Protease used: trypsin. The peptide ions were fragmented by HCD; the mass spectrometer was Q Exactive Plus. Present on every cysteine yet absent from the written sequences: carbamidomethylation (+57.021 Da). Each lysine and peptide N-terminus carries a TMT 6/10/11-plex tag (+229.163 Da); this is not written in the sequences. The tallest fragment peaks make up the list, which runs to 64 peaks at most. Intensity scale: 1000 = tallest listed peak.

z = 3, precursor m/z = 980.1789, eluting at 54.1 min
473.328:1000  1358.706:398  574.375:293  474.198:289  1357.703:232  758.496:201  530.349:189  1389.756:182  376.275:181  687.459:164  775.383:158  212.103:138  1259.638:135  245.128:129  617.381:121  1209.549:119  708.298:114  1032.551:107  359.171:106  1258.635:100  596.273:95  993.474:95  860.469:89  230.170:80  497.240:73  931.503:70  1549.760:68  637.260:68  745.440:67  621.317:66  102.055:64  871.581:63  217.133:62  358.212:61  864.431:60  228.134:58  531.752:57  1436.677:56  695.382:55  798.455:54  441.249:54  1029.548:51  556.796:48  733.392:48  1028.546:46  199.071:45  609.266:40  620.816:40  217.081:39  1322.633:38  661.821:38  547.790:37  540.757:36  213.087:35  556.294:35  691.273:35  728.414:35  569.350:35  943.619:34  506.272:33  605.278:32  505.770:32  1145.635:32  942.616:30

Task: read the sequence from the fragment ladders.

The neutral mass is 2937.515 Da for the 3+ precursor at m/z 980.1789.

The y series goes from the C-terminus, and its starting value is water plus a proton (19.018):
y1 376.275: +357.257 = K(+229.16)
y2 473.328: +97.053 = P
y3 530.349: +57.021 = G
y4 617.381: +87.032 = S
y5 745.440: +128.059 = Q
y6 860.469: +115.029 = D
y7 931.503: +71.034 = A
y8 1032.551: +101.048 = T
y9 1145.635: +113.084 = L/I
y11 1389.756: +244.121 = a mass that would fit F + P, or L/I + M
The last y ion falls 1548.77 short of MH+, which corresponds to an unread stretch

b ladder from the N-terminus, baseline proton = 1.007:
b(n) 733.392: +732.385 = an unread stretch
b(n) 864.431: +131.039 = M
b(n) 993.474: +129.043 = E
b(n) 1209.549: +216.075 = a mass that would fit D + T, or E + S
b(n) 1322.633: +113.084 = L/I
b(n) 1436.677: +114.044 = N
b(n) 1549.760: +113.083 = L/I

Together the steps give {732.385}ME{216.075}LNL{244.121}LTADQSGPK, with each open stretch written as its mass. Read L as L or I.

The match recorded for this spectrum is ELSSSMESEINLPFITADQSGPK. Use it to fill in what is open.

732.385 Da is [TMT6plex]-ELSSS, whose residues add up to 732.386.
216.075 Da is SE, whose residues add up to 216.075.
244.121 Da is PF, whose residues add up to 244.121.
Whole peptide: calculated 2937.505 Da, measured 2937.515.

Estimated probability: 99%
Assigned peaks: 102.055 = imm. E, 199.071 = internal-ES-H2O, 217.081 = internal-ES, 217.133 = internal-PF-CO, 228.134 = internal-IN, 230.170 = whole tag, 245.128 = internal-PF, 358.212 = internal-LPF, 376.275 = y1, 473.328 = y2, 530.349 = y3, 617.381 = y4, 695.382 = y11(2+), 728.414 = y5-NH3, 733.392 = b5, 745.440 = y5, 860.469 = y6, 864.431 = b6, 931.503 = y7, 993.474 = b7, 1032.551 = y8, 1145.635 = y9, 1209.549 = b9, 1322.633 = b10, 1389.756 = y11, 1436.677 = b11, 1549.760 = b12